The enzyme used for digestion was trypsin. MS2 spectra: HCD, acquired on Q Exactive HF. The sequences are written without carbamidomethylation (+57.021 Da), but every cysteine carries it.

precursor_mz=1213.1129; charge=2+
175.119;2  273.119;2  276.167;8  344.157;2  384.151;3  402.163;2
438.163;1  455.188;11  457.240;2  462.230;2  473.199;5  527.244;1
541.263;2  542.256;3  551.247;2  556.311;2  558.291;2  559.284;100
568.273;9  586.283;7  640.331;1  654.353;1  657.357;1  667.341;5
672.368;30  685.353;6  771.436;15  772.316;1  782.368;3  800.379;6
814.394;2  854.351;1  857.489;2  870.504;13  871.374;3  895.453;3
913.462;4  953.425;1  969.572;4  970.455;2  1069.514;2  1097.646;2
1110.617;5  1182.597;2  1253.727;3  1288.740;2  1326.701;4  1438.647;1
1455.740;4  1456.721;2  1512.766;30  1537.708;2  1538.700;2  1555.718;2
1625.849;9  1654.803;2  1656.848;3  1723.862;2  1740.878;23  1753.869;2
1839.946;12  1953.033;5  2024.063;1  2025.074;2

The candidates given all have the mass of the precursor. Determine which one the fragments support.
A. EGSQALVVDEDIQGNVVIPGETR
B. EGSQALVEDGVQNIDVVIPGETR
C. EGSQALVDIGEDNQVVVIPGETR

It's C: EGSQALVDIGEDNQVVVIPGETR. The counts of b and y ions that match are 18 for A, 19 for B and 25 for C.

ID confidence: secure, 99%
Explained peaks: y1 (175.12) | y2 (276.17) | y4 (462.23) | y5 (559.28) | y6 (672.37) | y7 (771.44) | y8 (870.50) | y9 (969.57) | y12 (1326.70) | y13 (1455.74) | y14 (1512.77) | y15 (1625.85) | y16 (1740.88) | y17 (1839.95) | y18 (1953.03) | y19 (2024.06) | b4 (402.16) | b5 (473.20) | b6 (586.28) | b7 (685.35) | b8 (800.38) | b9 (913.46) | b15 (1555.72) | b16 (1654.80) | b17 (1753.87) | y5-NH3 (542.26) | y6-H2O (654.35) | y16-NH3 (1723.86) | b4-H2O (384.15) | b5-H2O (455.19) | b6-H2O (568.27) | b7-H2O (667.34) | b8-H2O (782.37) | b9-H2O (895.45) | b14-H2O (1438.65) | b15-H2O (1537.71) | b15-NH3 (1538.70) | a6 (558.29) | a7 (657.36) | GSQ internal (273.12) | GSQA internal (344.16) | y19 isotope (2025.07)